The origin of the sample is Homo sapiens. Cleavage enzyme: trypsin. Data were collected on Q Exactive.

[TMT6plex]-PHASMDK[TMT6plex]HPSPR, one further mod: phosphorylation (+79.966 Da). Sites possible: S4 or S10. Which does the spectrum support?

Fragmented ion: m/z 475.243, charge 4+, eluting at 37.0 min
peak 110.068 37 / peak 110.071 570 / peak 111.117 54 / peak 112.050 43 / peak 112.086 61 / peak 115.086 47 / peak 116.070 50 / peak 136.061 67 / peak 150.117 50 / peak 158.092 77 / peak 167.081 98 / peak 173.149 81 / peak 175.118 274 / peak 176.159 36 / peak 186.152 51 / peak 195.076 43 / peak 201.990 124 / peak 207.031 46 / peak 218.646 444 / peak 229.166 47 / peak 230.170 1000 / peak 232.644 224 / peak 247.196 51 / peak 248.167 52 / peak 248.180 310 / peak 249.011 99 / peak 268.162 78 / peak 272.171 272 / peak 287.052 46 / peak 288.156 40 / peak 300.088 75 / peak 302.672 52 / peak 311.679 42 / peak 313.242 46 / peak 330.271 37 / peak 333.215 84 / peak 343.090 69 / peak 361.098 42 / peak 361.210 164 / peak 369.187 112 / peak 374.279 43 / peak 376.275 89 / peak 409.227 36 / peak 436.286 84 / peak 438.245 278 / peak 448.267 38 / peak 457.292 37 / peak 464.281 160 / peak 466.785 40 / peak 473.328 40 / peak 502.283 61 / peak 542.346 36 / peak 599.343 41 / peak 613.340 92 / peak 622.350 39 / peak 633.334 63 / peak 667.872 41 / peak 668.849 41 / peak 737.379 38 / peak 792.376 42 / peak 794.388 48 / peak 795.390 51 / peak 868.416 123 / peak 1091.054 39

Looking at b(4)++ at 311.679, b(7)++ at 613.340 and b(6)+ at 868.416, the match is with S10, not with S4. The modification sits at S10, so the peptide is [TMT6plex]-PHASMDK[TMT6plex]HPS[Phospho]PR.

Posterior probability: 99%
Assigned peaks:
  175.118 y(1)+
  272.171 y(2)+
  464.281 b(2)+
  232.644 b(2)++
  268.162 b(3)++
  622.350 b(4)+
  311.679 b(4)++
  868.416 b(6)+
  613.340 b(7)++
  409.227 b(7)+++
  158.092 y(1)-NH3+
  438.245 y(4)-H3PO4+
  288.156 y(5)-H3PO4++
  466.785 y(6)-H3PO4++
  633.334 y(9)-H3PO4++
  668.849 y(10)-H3PO4++
  737.379 y(11)-H3PO4++
  302.672 b(4)-H2O++
  436.286 a(2)+
  110.071 H immonium
  112.086 R-NH3 immonium
  230.170 whole tag